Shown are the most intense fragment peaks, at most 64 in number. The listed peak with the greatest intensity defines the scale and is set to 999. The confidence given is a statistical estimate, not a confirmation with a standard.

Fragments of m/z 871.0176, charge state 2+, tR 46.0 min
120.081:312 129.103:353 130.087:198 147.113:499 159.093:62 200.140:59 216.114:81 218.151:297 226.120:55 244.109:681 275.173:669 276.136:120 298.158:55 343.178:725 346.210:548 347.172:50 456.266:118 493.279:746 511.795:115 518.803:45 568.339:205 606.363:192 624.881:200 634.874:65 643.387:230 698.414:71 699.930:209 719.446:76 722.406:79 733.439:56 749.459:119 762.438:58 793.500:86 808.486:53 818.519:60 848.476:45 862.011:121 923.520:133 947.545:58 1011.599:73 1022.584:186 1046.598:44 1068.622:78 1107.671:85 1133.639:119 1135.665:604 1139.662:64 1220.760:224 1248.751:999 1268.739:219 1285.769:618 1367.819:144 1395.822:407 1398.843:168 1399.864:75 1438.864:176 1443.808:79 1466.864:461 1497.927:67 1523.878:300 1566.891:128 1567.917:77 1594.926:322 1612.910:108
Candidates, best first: {"GWVLPVRDVLIFAGAK": "very strong"}
Elemental formula: C84H133N21O19
Monoisotopic mass: 1740.0087 Da
Mass error: +6.9 ppm
Intensity explained: 90%
Cleavages seen: 12 of 15
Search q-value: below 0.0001
Protein match: Formate--tetrahydrofolate ligase (fhs, A0A1M6DXT7)
Measured neutral mass: 1740.021 Da
Order not shown by the fragments: G1-W2, P5-R7
Explained peaks: 120.081 = imm. F; 129.103 = y1-H2O; 130.087 = y1-NH3; 147.113 = y1; 159.093 = imm. W; 200.140 = y2-H2O; 216.114 = a2; 218.151 = y2; 244.109 = b2; 275.173 = y3; 276.136 = int(FAG); 343.178 = b3; 346.210 = y4; 347.172 = int(FAGA); 456.266 = b4; 493.279 = y5; 511.795 = b9²⁺; 568.339 = b10²⁺; 606.363 = y6; 624.881 = b11²⁺; 634.874 = y12-NH3²⁺; 643.387 = y12²⁺; 698.414 = b12²⁺; 699.930 = y13²⁺; 719.446 = y7; 749.459 = y14²⁺; 762.438 = b14²⁺; 808.486 = b7; 818.519 = y8; 862.011 = precursor-H2O²⁺; 923.520 = b8; 1022.584 = b9; 1107.671 = a10; 1135.665 = b10; 1220.760 = a11; 1248.751 = b11; 1268.739 = y12-NH3; 1285.769 = y12; 1367.819 = a12; 1395.822 = b12; 1398.843 = y13; 1438.864 = a13; 1466.864 = b13; 1497.927 = y14; 1523.878 = b14; 1594.926 = b15

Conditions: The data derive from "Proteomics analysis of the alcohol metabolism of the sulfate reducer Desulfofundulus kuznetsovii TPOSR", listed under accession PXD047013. The sample is from Desulfofundulus sp. TPOSR. Peptides were produced with trypsin as the protease. The instrument in this experiment was Orbitrap Exploris 480; ions were fragmented by HCD.